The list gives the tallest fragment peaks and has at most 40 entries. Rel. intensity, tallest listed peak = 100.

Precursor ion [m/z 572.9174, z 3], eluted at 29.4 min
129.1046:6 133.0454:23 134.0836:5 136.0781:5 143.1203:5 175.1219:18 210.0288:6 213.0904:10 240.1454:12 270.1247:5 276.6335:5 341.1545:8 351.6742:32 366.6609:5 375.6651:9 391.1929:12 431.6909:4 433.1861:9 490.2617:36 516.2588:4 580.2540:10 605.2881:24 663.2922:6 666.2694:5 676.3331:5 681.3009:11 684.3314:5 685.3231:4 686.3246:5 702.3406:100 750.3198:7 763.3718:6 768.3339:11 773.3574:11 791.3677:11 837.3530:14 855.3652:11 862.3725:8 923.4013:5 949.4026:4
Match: RM(ox)EFTSSC(cam)PN(deam)VSER
Assignment confidence: 0.99
Other possibilities: none in contention
Molecular formula: C68H109N21O27S2; Share of listed intensity explained: 72%; Cleavages seen: 9 of 13; From protein: Beta-crystallin A3 (CRYBA1, P05813); Residues: 45-58; Measured neutral mass: 1715.730 Da; Stretches of unproven order: R1-E3, S12-R14
Peak annotations: 391.1929 y3, 490.2617 y4, 605.2881 y5, 702.3406 y6, 351.6742 y6^2+, 862.3725 y7, 431.6909 y7^2+, 949.4026 y8, 433.1861 b3, 580.2540 b4, 681.3009 b5, 341.1545 b5^2+, 768.3339 b6, 855.3652 b7, 684.3314 y6-H2O, 240.1454 b2-CH4SO, 516.2588 b4-CH4SO, 663.2922 b5-H2O, 750.3198 b6-H2O, 375.6651 b6-H2O^2+, 791.3677 b7-CH4SO, 837.3530 b7-H2O

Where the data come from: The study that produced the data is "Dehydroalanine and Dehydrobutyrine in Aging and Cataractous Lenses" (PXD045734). This one is from Homo sapiens. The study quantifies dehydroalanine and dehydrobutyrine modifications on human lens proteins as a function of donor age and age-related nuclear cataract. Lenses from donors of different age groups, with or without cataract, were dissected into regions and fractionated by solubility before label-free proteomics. The digesting enzyme was trypsin. Spectra from Q Exactive, fragmentation method HCD.